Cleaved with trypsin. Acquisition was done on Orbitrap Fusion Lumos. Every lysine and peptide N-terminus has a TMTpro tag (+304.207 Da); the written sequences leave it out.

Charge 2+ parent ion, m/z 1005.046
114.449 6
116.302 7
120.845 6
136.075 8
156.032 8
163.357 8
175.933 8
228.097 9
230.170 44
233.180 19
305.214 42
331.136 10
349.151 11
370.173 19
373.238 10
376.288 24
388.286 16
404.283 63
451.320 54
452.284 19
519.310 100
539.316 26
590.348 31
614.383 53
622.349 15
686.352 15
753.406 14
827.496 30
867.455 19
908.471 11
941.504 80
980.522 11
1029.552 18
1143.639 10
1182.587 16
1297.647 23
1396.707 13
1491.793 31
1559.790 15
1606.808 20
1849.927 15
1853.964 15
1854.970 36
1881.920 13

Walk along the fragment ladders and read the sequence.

The uncharged mass of the precursor at m/z 1005.046 (2+) is 2008.077 Da.

We read the y series from the C-terminus, starting from water plus a proton (19.018):
y1 451.320: +432.302 = K(+304.21)
y2 614.383: +163.063 = Y
y4 827.496: +213.113 = a gap that could be G + R, or N + V
y6 1029.552: +202.056 = a gap that could be D + S
Taking the last y ion from MH+ leaves 979.53 = a stretch that the mass alone does not identify

b ions, from the N-terminus, starting at a proton (1.007):
b1 404.283: +403.276 = V with the terminal +304.21
b2 519.310: +115.027 = tentatively D
b3 590.348: +71.038 = A
b4 753.406: +163.058 = Y
b5 867.455: +114.049 = N
b? 1182.587: +315.132 = a gap that could be E + W

Given the precursor mass, the b ion at 867.455 and the y ion at 1029.552 break bonds that are 113.09 apart: L/I

Combined: V{115.027}AYNL{202.056}{213.113}YK. These steps give only the mass of each gap. Any L could be I.

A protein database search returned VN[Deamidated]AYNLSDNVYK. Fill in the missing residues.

N[Deamidated] accounts for the 115.027 gap (calc. 115.027).
SD accounts for the 202.056 gap (calc. 202.059).
NV accounts for the 213.113 gap (calc. 213.111).
Its calculated mass is 2008.076 Da, and the precursor gives 2008.077.

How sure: 99%
Peak labels: Imm-Y at 136.075, intact tag at 305.214, int(AYN) at 349.151, a(1) at 376.288, b(1) at 404.283, y(1) at 451.320, b(2) at 519.310, b(3) at 590.348, y(2) at 614.383, b(4) at 753.406, y(4) at 827.496, b(5) at 867.455, y(6) at 1029.552, b(8) at 1182.587